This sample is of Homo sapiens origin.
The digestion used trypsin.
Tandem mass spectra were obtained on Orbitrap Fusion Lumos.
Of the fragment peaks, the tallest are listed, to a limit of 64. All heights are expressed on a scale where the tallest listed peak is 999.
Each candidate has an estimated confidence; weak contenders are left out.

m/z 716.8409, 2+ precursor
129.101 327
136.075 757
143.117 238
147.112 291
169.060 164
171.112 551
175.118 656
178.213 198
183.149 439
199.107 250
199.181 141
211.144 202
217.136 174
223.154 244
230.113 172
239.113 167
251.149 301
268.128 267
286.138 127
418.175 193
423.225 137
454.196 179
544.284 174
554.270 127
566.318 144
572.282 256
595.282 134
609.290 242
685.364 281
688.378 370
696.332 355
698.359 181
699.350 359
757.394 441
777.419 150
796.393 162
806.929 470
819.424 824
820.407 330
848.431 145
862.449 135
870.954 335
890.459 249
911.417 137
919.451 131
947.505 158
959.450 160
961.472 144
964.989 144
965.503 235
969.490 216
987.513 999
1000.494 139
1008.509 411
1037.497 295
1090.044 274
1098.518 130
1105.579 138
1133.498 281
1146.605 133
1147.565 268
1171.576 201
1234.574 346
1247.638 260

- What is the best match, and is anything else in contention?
  PTSC[Carbamidomethyl]PAPIGEFEK, secure, 99%

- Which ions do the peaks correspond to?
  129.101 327 y1-H2O
136.075 757 none
143.117 238 none
147.112 291 y1
169.060 164 none
171.112 551 a2
175.118 656 none
178.213 198 none
183.149 439 none
199.107 250 b2
199.181 141 none
211.144 202 none
217.136 174 none
223.154 244 none
230.113 172 none
239.113 167 none
251.149 301 none
268.128 267 b3-H2O
286.138 127 b3
418.175 193 none
423.225 137 y3
454.196 179 none
544.284 174 none
554.270 127 none
566.318 144 none
572.282 256 none
595.282 134 none
609.290 242 y5
685.364 281 none
688.378 370 none
696.332 355 none
698.359 181 none
699.350 359 none
757.394 441 none
777.419 150 none
796.393 162 none
806.929 470 none
819.424 824 y7
820.407 330 none
848.431 145 none
862.449 135 none
870.954 335 none
890.459 249 y8
911.417 137 none
919.451 131 none
947.505 158 none
959.450 160 none
961.472 144 none
964.989 144 none
965.503 235 none
969.490 216 y9-H2O
987.513 999 y9
1000.494 139 none
1008.509 411 none
1037.497 295 none
1090.044 274 none
1098.518 130 none
1105.579 138 none
1133.498 281 none
1146.605 133 none
1147.565 268 none
1171.576 201 none
1234.574 346 y11
1247.638 260 none

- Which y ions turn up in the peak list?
  y1, y3, y5, y7, y8, y9 and y11.

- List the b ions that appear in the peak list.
  b2 and b3.

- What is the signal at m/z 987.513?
  m/z: 987.513 | Ion: y9 | Description: the last 9 residues (PAPIGEFEK), charge 1+

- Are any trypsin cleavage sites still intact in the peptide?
  Missed cleavages: none.